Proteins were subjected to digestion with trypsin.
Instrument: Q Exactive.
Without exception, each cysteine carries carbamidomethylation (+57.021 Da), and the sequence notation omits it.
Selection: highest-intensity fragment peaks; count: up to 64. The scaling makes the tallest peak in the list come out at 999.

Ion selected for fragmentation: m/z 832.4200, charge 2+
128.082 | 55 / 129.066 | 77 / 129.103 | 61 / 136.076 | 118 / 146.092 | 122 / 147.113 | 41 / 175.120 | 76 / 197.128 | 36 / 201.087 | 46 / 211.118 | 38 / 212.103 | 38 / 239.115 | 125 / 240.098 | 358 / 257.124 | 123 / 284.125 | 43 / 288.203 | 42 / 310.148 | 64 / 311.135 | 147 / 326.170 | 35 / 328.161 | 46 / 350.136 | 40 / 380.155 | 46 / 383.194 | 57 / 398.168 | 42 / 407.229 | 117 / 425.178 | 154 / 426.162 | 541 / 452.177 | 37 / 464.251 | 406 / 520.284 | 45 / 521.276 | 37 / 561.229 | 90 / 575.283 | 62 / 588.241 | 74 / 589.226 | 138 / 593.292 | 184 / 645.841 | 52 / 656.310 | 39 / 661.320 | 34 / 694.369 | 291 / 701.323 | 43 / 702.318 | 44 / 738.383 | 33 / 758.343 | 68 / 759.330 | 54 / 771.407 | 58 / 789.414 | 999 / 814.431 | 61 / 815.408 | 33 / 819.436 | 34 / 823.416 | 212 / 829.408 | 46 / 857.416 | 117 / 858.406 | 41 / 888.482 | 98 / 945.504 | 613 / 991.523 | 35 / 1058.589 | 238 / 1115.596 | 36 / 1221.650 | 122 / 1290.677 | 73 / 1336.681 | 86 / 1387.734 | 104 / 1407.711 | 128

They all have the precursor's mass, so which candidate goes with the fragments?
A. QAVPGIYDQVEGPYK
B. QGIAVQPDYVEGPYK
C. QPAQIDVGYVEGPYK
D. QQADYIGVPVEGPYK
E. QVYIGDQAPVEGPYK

Best fit: D
Series b and y, matched ions: 4 for A, 4 for B, 4 for C, 13 for D and 5 for E.

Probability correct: 0.99
Identified fragments:
- 129.103: y1-H2O
- 136.076: imm Y
- 147.113: y1
- 197.128: VP internal
- 239.115: b2-H2O
- 240.098: b2-NH3
- 257.124: b2
- 284.125: EGP internal
- 310.148: b3-H2O
- 311.135: b3-NH3
- 326.170: PVE internal
- 328.161: b3
- 350.136: ADY internal
- 383.194: PVEG internal
- 407.229: y3
- 425.178: b4-H2O
- 426.162: b4-NH3
- 464.251: y4
- 575.283: y5-H2O
- 588.241: b5-H2O
- 589.226: b5-NH3
- 593.292: y5
- 701.323: b6-H2O
- 758.343: b7-H2O
- 759.330: b7-NH3
- 771.407: y7-H2O
- 789.414: y7
- 823.416: parent-H2O++
- 857.416: b8-H2O
- 858.406: b8-NH3
- 888.482: y8
- 945.504: y9
- 1058.589: y10
- 1221.650: y11
- 1336.681: y12
- 1407.711: y13